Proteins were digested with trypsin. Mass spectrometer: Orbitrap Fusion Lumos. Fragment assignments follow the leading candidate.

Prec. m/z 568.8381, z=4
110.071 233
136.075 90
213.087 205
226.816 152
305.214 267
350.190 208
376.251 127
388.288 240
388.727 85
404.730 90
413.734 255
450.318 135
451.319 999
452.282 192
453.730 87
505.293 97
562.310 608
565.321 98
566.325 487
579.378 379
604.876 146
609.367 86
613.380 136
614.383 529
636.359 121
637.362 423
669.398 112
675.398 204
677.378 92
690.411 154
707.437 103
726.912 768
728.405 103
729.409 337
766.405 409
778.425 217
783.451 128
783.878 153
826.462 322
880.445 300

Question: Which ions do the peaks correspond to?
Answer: 305.214: whole tag | 376.251: b1 | 451.319: y1 | 505.293: b2 | 562.310: b3 | 579.378: y2 | 604.876: b6^2 | 669.398: b7^2 | 675.398: b4 | 677.378: internal-K[+304.2071]ED | 690.411: y3-NH3 | 707.437: y3 | 726.912: b8^2 | 778.425: internal-TK[+304.2071]ED | 783.451: b9^2

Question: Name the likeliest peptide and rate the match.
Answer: [+304.2071]-AEGITK[+304.2071]EDLQQK[+304.2071] [high, 99%]
Likely interfering peptide: [+304.2071]-FNAENPDYK[+304.2071], charge 3, m/z 569.31; its peaks: 566.325: b2 | 614.383: y2 | 637.362: b3 | 729.409: y3 | 766.405: b4 | 826.462: y4 | 880.445: b5